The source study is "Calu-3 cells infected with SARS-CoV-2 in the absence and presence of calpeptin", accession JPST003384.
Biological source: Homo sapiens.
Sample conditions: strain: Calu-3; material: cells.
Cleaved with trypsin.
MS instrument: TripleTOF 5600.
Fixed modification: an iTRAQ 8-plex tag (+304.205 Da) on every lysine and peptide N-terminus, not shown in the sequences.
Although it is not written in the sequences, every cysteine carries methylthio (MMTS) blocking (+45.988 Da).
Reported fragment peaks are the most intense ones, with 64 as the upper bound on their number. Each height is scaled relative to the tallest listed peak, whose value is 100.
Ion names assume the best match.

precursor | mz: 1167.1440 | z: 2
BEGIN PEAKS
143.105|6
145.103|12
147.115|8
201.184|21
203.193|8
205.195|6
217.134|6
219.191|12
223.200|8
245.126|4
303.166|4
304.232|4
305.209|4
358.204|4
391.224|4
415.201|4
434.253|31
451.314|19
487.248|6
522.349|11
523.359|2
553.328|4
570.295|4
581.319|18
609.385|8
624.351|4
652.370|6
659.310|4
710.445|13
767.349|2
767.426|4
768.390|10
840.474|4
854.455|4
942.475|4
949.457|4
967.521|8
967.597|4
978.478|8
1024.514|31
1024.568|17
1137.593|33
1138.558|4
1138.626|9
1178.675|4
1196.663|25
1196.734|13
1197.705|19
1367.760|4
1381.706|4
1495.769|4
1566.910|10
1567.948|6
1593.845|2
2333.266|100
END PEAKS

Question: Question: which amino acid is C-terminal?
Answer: Lysine, written K.

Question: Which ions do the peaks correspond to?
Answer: intact tag = 305.209; b1 = 434.253; y1 = 451.314; PFLE internal = 487.248; y2 = 522.349; a2 = 553.328; b2 = 581.319; y3 = 609.385; a3 = 624.351; b3 = 652.370; y4 = 710.445; b6 = 967.521; b7 = 1024.514; b8 = 1137.593; y8-H2O = 1178.675; y8 = 1196.663; b10 = 1381.706; y12 = 1566.910; prec = 2333.266

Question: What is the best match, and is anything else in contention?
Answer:
* EFADSLGIPFLETSAK - 0.99